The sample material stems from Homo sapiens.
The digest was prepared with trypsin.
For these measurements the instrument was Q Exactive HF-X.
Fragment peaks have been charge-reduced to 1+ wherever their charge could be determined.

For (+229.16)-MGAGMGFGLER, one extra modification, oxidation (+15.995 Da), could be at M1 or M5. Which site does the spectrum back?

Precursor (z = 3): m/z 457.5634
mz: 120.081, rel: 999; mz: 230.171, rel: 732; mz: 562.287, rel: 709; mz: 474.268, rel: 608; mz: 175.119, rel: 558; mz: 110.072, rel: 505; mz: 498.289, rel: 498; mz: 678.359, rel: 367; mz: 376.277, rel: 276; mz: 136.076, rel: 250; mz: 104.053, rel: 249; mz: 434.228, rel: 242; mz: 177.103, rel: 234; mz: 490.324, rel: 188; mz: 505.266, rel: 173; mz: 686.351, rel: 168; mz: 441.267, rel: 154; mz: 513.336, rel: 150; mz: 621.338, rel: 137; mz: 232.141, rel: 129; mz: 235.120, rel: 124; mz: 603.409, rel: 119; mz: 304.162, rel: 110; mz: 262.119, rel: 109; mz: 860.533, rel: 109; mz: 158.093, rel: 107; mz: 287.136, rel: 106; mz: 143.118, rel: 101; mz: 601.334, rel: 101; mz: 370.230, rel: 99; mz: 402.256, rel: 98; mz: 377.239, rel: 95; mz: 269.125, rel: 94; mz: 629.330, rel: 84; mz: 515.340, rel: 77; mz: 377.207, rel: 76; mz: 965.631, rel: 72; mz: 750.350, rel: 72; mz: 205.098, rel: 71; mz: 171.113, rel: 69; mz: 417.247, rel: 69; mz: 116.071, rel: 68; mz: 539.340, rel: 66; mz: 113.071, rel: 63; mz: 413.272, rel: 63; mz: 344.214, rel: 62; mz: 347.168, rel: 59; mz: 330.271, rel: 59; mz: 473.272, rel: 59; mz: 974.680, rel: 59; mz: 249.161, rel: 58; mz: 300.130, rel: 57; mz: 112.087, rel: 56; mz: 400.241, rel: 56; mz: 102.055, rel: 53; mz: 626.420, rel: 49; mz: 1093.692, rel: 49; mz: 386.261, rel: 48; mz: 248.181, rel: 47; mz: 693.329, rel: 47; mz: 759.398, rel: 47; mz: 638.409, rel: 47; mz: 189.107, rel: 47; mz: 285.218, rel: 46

Localized to M1: (+229.16)-M(+15.99)GAGMGFGLER. Checked against b2+ at 434.228, b3+ at 505.266 and b4+ at 562.287: M1 fits, no fit for M5.

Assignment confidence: secure, 99%
Marked peaks: {"y1+": 175.119, "y2+": 304.162, "y3+": 417.247, "y4+": 474.268, "y5+": 621.338, "y6+": 678.359, "b1+": 377.207, "b2+": 434.228, "b3+": 505.266, "b4+": 562.287, "b5+": 693.329, "b6+": 750.350, "y1-NH3+": 158.093, "y2-NH3+": 287.136, "b2-CH4SO+": 370.230, "b3-CH4SO+": 441.267, "b4-CH4SO+": 498.289, "b5-CH4SO+": 629.330, "b6-CH4SO+": 686.351, "int GL-CO": 143.118, "int GL": 171.113, "int GF-CO": 177.103, "int GF": 205.098, "int GFG": 262.119, "E immonium": 102.055, "M immonium": 104.053, "R-NH3 immonium": 112.087, "F immonium": 120.081, "intact tag": 230.171}